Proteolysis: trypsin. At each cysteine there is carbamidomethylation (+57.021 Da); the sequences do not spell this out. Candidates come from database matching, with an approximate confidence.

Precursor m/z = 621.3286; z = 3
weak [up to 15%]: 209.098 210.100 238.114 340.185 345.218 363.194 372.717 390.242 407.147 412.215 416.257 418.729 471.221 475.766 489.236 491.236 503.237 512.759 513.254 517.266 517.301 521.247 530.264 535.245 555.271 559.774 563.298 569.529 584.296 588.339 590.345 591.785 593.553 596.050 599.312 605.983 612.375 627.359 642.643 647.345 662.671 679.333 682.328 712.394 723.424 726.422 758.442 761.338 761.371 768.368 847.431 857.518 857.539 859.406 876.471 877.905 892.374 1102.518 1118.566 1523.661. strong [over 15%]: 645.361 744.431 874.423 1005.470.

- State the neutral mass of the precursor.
  1860.964 Da; that is (m/z − 1.00728) times 3.

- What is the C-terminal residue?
  Arginine, written R.

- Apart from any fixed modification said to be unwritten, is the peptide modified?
  Negative.

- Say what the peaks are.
  m/z 345.218: y3
m/z 416.257: y4
m/z 517.301: y5
m/z 588.339: y6
m/z 645.361: y7
m/z 744.431: y8
m/z 372.717: y8++
m/z 857.518: y9
m/z 407.147: b3
m/z 535.245: b4
m/z 761.338: b6
m/z 874.423: b7
m/z 1005.470: b8
m/z 503.237: b8++
m/z 559.774: b9++
m/z 627.359: y7-H2O
m/z 726.422: y8-H2O
m/z 340.185: PEI internal
m/z 471.221: PEIM internal

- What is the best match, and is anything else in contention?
  NEYKPEIMLVGATAIGR, probability 0.99

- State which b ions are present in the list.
  b3, b4, b6, b7, b8 and b9.

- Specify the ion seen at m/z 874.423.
  The ion b7 gives the peak at m/z 874.423; it corresponds to the first 7 residues (NEYKPEI), charge 1+.

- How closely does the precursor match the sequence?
  Using the theoretical m/z of 621.3329, one obtains an error of -6.9 ppm.

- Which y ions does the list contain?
  y3, y4, y5, y6, y7, y8 and y9.